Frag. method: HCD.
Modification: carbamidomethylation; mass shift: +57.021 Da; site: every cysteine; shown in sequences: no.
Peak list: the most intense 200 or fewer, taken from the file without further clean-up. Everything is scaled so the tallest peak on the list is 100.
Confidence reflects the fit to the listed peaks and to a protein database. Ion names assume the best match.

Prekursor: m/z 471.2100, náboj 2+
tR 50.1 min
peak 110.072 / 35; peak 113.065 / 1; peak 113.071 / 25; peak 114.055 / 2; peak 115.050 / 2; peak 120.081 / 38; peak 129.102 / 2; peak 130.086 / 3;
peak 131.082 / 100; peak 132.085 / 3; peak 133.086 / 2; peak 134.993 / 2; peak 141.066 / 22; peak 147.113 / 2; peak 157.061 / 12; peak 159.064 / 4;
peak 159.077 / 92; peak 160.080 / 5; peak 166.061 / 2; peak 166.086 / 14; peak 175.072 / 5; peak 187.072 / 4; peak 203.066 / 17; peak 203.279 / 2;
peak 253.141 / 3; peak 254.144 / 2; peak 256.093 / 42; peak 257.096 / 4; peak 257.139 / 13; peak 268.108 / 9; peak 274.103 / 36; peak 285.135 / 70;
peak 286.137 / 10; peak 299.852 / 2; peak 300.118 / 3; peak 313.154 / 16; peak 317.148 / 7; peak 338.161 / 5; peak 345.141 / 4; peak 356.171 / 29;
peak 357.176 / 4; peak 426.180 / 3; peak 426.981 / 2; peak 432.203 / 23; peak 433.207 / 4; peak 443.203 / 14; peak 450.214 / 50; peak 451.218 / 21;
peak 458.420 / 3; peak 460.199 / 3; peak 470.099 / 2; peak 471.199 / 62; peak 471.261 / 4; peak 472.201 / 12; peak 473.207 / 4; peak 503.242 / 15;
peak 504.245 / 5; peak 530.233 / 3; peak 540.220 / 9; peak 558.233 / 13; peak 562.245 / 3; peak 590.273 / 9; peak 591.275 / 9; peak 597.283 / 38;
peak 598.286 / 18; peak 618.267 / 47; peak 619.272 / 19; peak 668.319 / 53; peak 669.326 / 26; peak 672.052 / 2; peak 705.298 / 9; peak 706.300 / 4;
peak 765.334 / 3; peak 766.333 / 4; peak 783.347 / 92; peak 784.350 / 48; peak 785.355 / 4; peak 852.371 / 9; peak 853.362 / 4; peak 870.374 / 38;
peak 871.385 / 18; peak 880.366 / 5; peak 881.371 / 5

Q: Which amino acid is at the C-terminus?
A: That is phenylalanine (F).

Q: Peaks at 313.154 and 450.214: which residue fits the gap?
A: Gap of 137.060 observed, consistent with residue mass 137.059 for histidine (H).

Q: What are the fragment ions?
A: y1 +F 166.09 | y2 +F 313.15 | y3 +H 450.21 | y4 +F 597.28 | y5 +A 668.32 | y6 +D 783.35 | y7 +S 870.37 | b2 +AS 159.08 | b3 +D 274.10 | b4 +A 345.14 | y3-H2O 432.20 | y6-H2O 765.33 | y7-H2O 852.37 | b2-H2O 141.07 | b3-H2O 256.09 | a2 131.08 | a4 317.15 | internal SD-CO 175.07 | internal DA 187.07 | internal SD 203.07 | internal FH-CO 257.14 | internal FH 285.14 | internal AFH 356.17 | internal DAFH 471.20 | internal AFHF 503.24 | immonium H 110.07 | immonium F 120.08 | a2 13C 132.09 | b2 13C 160.08 | b3-H2O 13C 257.10 | internal FH 13C 286.14 | internal AFH 13C 357.18 | y3-H2O 13C 433.21 | y3 13C 451.22 | internal DAFH 13C 472.20 | internal DAFH 13C2 473.21 | internal AFHF 13C 504.25 | y4 13C 598.29 | y5 13C 669.33 | y6 13C 784.35 | y6 13C2 785.36 | y7 13C 871.39

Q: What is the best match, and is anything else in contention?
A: ASDAFHFF
How sure: 99%

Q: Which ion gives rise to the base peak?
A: m/z 131.082 = a2; the first 2 residues (AS), charge 1+, minus CO.

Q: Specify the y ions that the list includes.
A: y1, y2, y3, y4, y5, y6 and y7.